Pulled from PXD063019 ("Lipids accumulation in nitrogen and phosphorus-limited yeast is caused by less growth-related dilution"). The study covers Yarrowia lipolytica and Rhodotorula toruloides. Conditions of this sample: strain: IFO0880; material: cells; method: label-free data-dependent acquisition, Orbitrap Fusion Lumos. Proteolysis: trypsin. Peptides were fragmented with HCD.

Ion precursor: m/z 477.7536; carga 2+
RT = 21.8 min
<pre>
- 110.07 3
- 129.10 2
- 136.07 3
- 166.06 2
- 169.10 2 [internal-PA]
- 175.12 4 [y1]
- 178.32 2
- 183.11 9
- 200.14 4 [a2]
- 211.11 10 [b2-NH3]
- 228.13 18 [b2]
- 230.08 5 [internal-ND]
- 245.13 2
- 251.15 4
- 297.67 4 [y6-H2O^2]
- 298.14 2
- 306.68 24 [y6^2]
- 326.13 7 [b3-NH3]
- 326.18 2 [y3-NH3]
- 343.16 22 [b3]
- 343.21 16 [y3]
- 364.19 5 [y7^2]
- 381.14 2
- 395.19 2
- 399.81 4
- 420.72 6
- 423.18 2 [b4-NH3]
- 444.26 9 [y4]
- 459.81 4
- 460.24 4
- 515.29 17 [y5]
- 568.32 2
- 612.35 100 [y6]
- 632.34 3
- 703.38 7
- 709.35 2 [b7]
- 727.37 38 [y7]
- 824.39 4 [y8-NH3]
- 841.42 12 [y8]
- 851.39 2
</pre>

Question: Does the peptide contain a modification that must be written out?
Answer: No, none to report.

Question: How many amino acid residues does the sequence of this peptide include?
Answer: It has 9 residues.

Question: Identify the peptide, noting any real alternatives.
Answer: LNDPATPAR
Assignment confidence: 0.99
Runners-up: none close

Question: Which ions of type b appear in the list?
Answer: b2, b3 and b7.

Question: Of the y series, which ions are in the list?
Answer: y1, y3, y4, y5, y6, y7 and y8.